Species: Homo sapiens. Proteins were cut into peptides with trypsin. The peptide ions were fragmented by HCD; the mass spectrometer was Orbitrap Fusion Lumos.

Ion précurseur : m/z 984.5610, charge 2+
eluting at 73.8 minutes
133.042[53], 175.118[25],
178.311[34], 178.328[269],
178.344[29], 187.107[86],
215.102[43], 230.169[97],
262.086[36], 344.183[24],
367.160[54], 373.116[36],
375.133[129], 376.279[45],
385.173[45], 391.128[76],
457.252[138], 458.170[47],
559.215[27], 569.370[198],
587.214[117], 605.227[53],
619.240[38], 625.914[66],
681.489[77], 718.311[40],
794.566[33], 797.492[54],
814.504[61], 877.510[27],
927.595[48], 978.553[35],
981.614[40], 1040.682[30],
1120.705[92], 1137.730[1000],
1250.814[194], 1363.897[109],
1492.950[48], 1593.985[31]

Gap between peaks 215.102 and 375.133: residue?
The distance between the peaks is 160.031, which fits the residue mass of cysteine (C) with carbamidomethylation, 160.031.

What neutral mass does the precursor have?
With 1.00728 as the proton mass, (m/z − 1.00728) × 2 = 1967.107 Da.

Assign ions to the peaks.
y1 +R at 175.118 | y4 +PQG at 457.252 | y5 +K[TMT6plex] at 814.504 | y6 +I at 927.595 | y7 +L at 1040.682 | y8 +P at 1137.730 | y8^2 at 569.370 | y9 +L at 1250.814 | y9^2 at 625.914 | y10 +L at 1363.897 | y11 +E at 1492.950 | y12 +T at 1593.985 | y12^2 at 797.492 | y13^2 +C[Carbamidomethyl] at 877.510 | b2 +DV at 215.102 | b3 +C[Carbamidomethyl] at 375.133 | b5 +TE at 605.227 | b6 +L at 718.311 | y8-NH3 at 1120.705 | b4-H2O at 458.170 | b5-H2O at 587.214 | a2 at 187.107 | internal C[Carbamidomethyl]T at 262.086 | internal TEL at 344.183 | internal C[Carbamidomethyl]TE-H2O at 373.116 | internal C[Carbamidomethyl]TE at 391.128 | internal PLIK[TMT6plex] at 681.489 | imm. C(cam) at 133.042 | whole tag at 230.169

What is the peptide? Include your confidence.
DVC[Carbamidomethyl]TELLPLIK[TMT6plex]PQGR - firm